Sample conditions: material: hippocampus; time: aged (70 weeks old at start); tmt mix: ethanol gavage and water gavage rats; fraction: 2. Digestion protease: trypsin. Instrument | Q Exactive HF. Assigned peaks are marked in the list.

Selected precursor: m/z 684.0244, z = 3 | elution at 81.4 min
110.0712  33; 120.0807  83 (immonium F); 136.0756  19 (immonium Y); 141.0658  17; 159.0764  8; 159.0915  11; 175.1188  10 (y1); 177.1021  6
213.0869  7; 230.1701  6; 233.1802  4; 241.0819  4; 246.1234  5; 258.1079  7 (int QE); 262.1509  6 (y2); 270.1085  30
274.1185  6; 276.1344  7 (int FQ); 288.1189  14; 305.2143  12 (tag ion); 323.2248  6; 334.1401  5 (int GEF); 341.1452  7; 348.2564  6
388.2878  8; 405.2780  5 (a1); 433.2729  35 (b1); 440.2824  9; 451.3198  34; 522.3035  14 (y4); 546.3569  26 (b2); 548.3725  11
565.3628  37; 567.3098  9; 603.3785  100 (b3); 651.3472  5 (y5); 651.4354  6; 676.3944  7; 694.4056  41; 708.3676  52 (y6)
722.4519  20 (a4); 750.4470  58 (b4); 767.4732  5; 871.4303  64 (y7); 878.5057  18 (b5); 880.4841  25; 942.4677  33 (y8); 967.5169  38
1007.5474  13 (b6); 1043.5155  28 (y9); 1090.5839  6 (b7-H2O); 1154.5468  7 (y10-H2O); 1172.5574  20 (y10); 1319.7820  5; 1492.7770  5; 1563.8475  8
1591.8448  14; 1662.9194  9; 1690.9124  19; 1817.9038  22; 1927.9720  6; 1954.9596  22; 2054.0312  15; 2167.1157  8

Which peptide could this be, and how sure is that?
[TMTpro]-QLGFQETAYGEFLSR
ID confidence: confident, 99%